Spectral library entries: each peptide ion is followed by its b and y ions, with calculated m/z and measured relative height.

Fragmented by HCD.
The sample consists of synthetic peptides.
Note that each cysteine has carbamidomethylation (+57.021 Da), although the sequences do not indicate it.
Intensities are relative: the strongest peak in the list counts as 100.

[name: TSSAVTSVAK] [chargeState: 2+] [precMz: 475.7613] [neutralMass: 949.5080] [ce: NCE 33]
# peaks
{147.113, 24} y1
{189.087, 50} b2
{218.150, 36} y2
{276.119, 5} b3
{302.687, 4} y6(2+)
{317.218, 20} y3
{347.156, 5} b4
{404.250, 33} y4
{446.225, 9} b5
{505.298, 94} y5
{604.366, 74} y6
{675.404, 59} y7
{733.373, 1} b8
{762.436, 100} y8
{849.468, 30} y9

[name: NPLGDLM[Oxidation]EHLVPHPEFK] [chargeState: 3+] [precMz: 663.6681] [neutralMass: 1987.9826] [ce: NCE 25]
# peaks
{147.113, 3} y1
{212.103, 15} b2
{294.181, 10} y2
{325.187, 25} b3
{377.698, 3} y6(2+)
{382.208, 2} b4
{497.235, 2} b5
{512.232, 2} b9(2+)
{520.277, 11} y4
{552.303, 2} y9(2+)
{568.774, 6} b10(2+)
{618.308, 4} b11(2+)
{657.336, 2} y5
{690.342, 3} y11(2+)
{735.364, 2} b13(2+)
{746.884, 8} y12(2+)
{754.388, 23} y6
{804.398, 11} y13(2+)
{832.909, 100} y14(2+)
{848.412, 3} b15(2+)
{853.457, 6} y7
{889.451, 27} y15(2+)
{937.977, 3} y16(2+)
{966.541, 3} y8
{1103.600, 1} y9

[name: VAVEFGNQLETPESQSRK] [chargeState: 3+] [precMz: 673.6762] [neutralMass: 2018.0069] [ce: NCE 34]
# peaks
{147.113, 2} y1
{171.113, 88} b2
{270.181, 15} b3
{303.172, 2} y5(2+)
{303.214, 3} y2
{367.693, 1} y6(2+)
{390.246, 7} y3
{399.224, 7} b4
{416.220, 19} y7(2+)
{466.743, 9} y8(2+)
{518.305, 6} y4
{531.265, 3} y9(2+)
{546.292, 1} b5
{587.807, 4} y10(2+)
{605.337, 24} y5
{651.836, 4} y11(2+)
{708.857, 6} y12(2+)
{717.357, 2} b7
{734.379, 8} y6
{737.368, 21} y13(2+)
{810.902, 31} y14(2+)
{831.432, 100} y7
{845.415, 4} b8
{875.424, 18} y15(2+)
{924.958, 12} y16(2+)
{932.480, 52} y8
{960.477, 7} y17(2+)
{1061.522, 52} y9
{1174.606, 26} y10
{1285.642, 3} b12
{1302.665, 5} y11
{1416.708, 2} y12
{1473.729, 4} y13
{1620.798, 1} y14

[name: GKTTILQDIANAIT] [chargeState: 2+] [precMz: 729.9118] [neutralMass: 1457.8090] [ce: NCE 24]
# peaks
{120.066, 3} y1
{186.124, 8} b2
{233.150, 27} y2
{287.171, 2} b3
{304.187, 3} y3
{388.219, 3} b4
{418.230, 3} y4
{489.267, 4} y5
{501.303, 19} b5
{521.301, 2} b10(2+)
{578.322, 9} b11(2+)
{602.351, 2} y6
{613.841, 100} b12(2+)
{670.383, 36} b13(2+)
{717.378, 2} y7
{742.446, 11} b7
{845.436, 3} y8
{857.473, 6} b8
{958.520, 5} y9
{970.557, 9} b9
{1041.594, 11} b10
{1155.637, 8} b11
{1226.674, 53} b12
{1339.758, 2} b13

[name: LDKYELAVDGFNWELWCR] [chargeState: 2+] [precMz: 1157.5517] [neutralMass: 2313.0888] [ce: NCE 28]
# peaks
{175.119, 8} y1
{335.150, 8} y2
{357.213, 10} b3
{520.277, 26} b4
{521.229, 18} y3
{634.313, 21} y4
{649.319, 33} b5
{762.403, 39} b6
{763.356, 9} y5
{833.440, 32} b7
{932.509, 30} b8
{949.435, 7} y6
{1043.496, 29} y16(2+)
{1047.536, 22} b9
{1063.478, 19} y7
{1210.546, 13} y8
{1251.626, 10} b11
{1267.568, 68} y9
{1382.595, 100} y10
{1481.663, 74} y11
{1552.700, 80} y12
{1665.784, 42} y13
{1794.827, 26} y14
{1957.890, 17} y15

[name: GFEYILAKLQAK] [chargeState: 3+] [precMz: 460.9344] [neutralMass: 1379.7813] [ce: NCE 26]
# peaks
{147.113, 5} y1
{205.097, 22} b2
{218.150, 5} y2
{294.197, 1} y5(2+)
{329.716, 3} y6(2+)
{334.140, 3} b3
{346.208, 2} y3
{386.258, 12} y7(2+)
{442.800, 16} y8(2+)
{459.293, 7} y4
{524.332, 37} y9(2+)
{587.388, 10} y5
{588.853, 100} y10(2+)
{658.425, 25} y6
{771.509, 31} y7
{884.593, 10} y8

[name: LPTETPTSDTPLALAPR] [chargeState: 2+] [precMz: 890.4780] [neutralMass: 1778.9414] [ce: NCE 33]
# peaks
{211.144, 11} b2
{272.172, 6} y2
{312.192, 8} b3
{343.209, 9} y3
{441.234, 12} b4
{456.293, 4} y4
{527.330, 4} y5
{542.282, 15} b5
{619.841, 10} y12(2+)
{670.364, 4} y13(2+)
{737.467, 13} y7
{833.936, 9} y16(2+)
{838.515, 24} y8
{942.441, 1} b9
{953.541, 8} y9
{1040.573, 10} y10
{1141.621, 8} y11
{1238.674, 100} y12
{1339.722, 18} y13
{1468.764, 7} y14
{1569.812, 7} y15

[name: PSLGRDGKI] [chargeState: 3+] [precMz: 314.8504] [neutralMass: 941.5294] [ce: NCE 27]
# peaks
{132.102, 24} y1
{185.092, 15} b2
{260.197, 3} y2
{313.666, 2} b6(2+)
{317.218, 6} y3
{323.188, 10} y6(2+)
{342.177, 4} b7(2+)
{379.730, 15} y7(2+)
{406.225, 5} b8(2+)
{423.246, 28} y8(2+)
{432.245, 4} y4
{588.346, 1} y5
{626.326, 3} b6
{645.368, 100} y6
{683.347, 3} b7
{758.452, 7} y7